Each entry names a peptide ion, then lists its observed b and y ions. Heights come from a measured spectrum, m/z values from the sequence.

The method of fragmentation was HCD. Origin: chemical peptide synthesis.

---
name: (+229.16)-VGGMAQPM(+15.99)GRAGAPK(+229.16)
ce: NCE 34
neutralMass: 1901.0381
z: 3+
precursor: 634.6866
mz: [329.239, 443.282, 473.328, 565.321, 574.322, 601.387, 615.818, 629.350, 645.359, 672.424, 773.418, 787.411]
intensity: [0.800, 0.400, 1.000, 0.200, 0.400, 0.400, 0.200, 0.400, 0.400, 0.600, 1.000, 0.400]
ion: ["b1", "b3", "y2", "y9^2", "b4", "y4", "b10^2", "y10^2", "b5", "y5", "b6", "y14^2"]

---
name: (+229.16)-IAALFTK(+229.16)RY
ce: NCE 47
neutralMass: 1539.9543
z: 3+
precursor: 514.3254
mz: [182.081, 338.182, 343.254, 414.291, 472.282, 485.328, 528.824, 564.342, 598.413, 599.861, 745.481, 796.488, 846.529, 943.556, 1056.640, 1127.677, 1198.715]
intensity: [0.020, 0.040, 0.290, 0.630, 0.020, 1.000, 0.020, 0.020, 0.470, 0.060, 0.120, 0.030, 0.030, 0.050, 0.020, 0.040, 0.070]
ion: ["y1", "y2", "b1", "b2", "y5^2", "b3", "y6^2", "y7^2", "b4", "y8^2", "b5", "y4", "b6", "y5", "y6", "y7", "y8"]

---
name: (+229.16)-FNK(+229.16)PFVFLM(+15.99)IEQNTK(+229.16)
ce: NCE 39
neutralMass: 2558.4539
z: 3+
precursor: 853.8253
mz: [376.276, 377.239, 424.773, 473.300, 477.323, 491.282, 546.834, 591.366, 596.368, 669.902, 719.425, 726.444, 799.962, 848.468, 961.552, 1092.661, 1191.729, 1338.797, 1451.881]
intensity: [0.600, 0.140, 0.350, 0.090, 0.420, 0.190, 0.990, 0.400, 0.980, 1.000, 0.330, 0.440, 0.080, 0.350, 0.190, 0.140, 0.140, 0.110, 0.060]
ion: ["y1", "b1", "b3^2", "b4^2", "y2", "b2", "b5^2", "y3", "b6^2", "b7^2", "y4", "b8^2", "b9^2", "y5", "y6", "b5", "b6", "b7", "b8"]

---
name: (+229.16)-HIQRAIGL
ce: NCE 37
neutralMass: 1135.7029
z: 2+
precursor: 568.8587
mz: [132.102, 189.123, 367.229, 382.740, 418.259, 474.801, 480.313, 503.311, 529.346, 608.372, 657.404, 770.488]
intensity: [0.238, 0.381, 0.857, 0.857, 0.476, 0.524, 0.476, 0.333, 0.143, 0.333, 0.571, 1.000]
ion: ["y1", "y2", "b1", "b4^2", "b5^2", "b6^2", "b2", "b7^2", "y5", "b3", "y6", "y7"]

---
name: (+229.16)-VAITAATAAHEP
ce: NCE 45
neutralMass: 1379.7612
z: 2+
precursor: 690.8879
mz: [116.071, 329.239, 400.276, 513.360, 614.407, 685.445, 756.482, 857.529, 928.567, 999.604]
intensity: [0.150, 0.510, 0.890, 0.770, 0.850, 1.000, 0.830, 0.490, 0.290, 0.190]
ion: ["y1", "b1", "b2", "b3", "b4", "b5", "b6", "b7", "b8", "b9"]

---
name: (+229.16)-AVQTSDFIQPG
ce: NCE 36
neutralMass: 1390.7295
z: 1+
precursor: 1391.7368
mz: [301.207, 400.276, 528.334, 629.382, 716.414, 831.441, 978.509, 1091.593, 1219.652]
intensity: [0.410, 0.380, 0.350, 0.150, 0.070, 1.000, 0.400, 0.110, 0.040]
ion: ["b1", "b2", "b3", "b4", "b5", "b6", "b7", "b8", "b9"]

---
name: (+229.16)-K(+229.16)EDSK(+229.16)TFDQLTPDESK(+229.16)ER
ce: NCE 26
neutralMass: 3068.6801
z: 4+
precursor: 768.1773
mz: [175.119, 374.729, 416.252, 439.251, 545.291, 546.982, 595.814, 627.363, 638.397, 661.045, 716.386, 747.071, 762.455, 785.413, 819.969, 831.498, 965.863, 1089.574, 1097.104]
intensity: [0.154, 0.154, 0.077, 1.000, 0.115, 0.077, 0.038, 0.077, 0.077, 0.192, 0.385, 1.000, 0.077, 0.038, 0.423, 0.269, 0.154, 0.077, 0.269]
ion: ["y1", "y4^2", "b3^2", "y5^2", "y7^2", "b8^3", "y8^2", "b10^3", "b5^2", "b11^3", "y10^2", "y15^3", "b7^2", "y16^3", "b8^2", "b3", "b17^3", "y7", "b13^2"]

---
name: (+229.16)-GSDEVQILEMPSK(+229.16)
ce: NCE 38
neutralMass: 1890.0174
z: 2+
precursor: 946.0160
mz: [287.192, 374.224, 376.276, 463.308, 489.251, 560.361, 618.293, 691.401, 717.362, 820.444, 845.420, 933.528, 958.504, 1046.612, 1071.588, 1174.670, 1200.631, 1273.739, 1331.671, 1402.781]
intensity: [0.080, 0.070, 0.290, 0.060, 0.660, 1.000, 0.550, 0.380, 0.340, 0.150, 0.710, 0.190, 0.340, 0.080, 0.210, 0.050, 0.300, 0.020, 0.090, 0.020]
ion: ["b1", "b2", "y1", "y2", "b3", "y3", "b4", "y4", "b5", "y5", "b6", "y6", "b7", "y7", "b8", "y8", "b9", "y9", "b10", "y10"]

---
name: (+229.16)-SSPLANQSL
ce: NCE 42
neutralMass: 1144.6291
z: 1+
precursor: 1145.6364
mz: [132.102, 219.134, 317.202, 404.234, 501.287, 614.371, 685.408, 799.451, 927.510]
intensity: [0.020, 0.010, 0.800, 1.000, 0.100, 0.420, 0.150, 0.090, 0.010]
ion: ["y1", "y2", "b1", "b2", "b3", "b4", "b5", "b6", "b7"]